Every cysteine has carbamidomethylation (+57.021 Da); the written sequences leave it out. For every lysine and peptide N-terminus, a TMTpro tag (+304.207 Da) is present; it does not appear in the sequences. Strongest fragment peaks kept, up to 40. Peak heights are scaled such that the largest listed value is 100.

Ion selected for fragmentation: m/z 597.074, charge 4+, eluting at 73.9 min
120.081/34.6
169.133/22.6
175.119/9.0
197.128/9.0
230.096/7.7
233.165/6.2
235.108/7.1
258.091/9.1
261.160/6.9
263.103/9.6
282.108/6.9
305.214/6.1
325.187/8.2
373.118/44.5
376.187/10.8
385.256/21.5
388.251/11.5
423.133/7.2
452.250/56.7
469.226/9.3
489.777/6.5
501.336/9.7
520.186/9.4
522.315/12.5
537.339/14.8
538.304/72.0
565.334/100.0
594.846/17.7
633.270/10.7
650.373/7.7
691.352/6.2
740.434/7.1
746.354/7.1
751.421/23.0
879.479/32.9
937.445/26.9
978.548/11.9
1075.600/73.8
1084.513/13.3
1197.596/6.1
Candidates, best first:
1. M(ox)IPCDFLIPVQTQHPIR (almost certain, 99%)
Calculated monoisotopic mass: 2384.2669 Da; Explained intensity: 96%; Backbone bonds with an ion: 13 of 16; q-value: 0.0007; Neutral mass: 2384.267 Da
Labelled peaks:
565.334,b2
1075.600,y9
538.304,y9^2
452.250,b1
373.118,int PCD
120.081,imm. F
879.479,y7
937.445,b5
751.421,y6
169.133,int PV-CO
385.256,y3
594.846,y10^2
537.339,a2
1084.513,b6
522.315,y4
978.548,y8
376.187,int DFL
633.270,int PCDFL
501.336,b2-CH4SO
263.103,int DF
520.186,int PCDF
258.091,int PC
175.119,y1
197.128,int PV
325.187,int PVQ
650.373,y5
230.096,int PC-CO
423.133,int CDF
235.108,int DF-CO
746.354,int PCDFLI
261.160,int FL
489.777,y8^2
233.165,int FL-CO
691.352,int PVQTQH
305.214,tag ion
1197.596,b7

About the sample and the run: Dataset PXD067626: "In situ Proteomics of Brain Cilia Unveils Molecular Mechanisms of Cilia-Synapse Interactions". The sample was taken from Mus musculus. Proximity biotinylation with an Arl13b-TurboID knock-in mouse was used to map the proteome of primary cilia in brain and compare it with kidney cilia. Streptavidin-enriched biotinylated proteins from TurboID and control tissues were quantified by multiplexed TMTpro proteomics after high-pH fractionation. Sample details: extract: streptavidin-enriched biotinylated proteins; fraction: fraction 11. Protease used: trypsin. The experiment used HCD for fragmentation.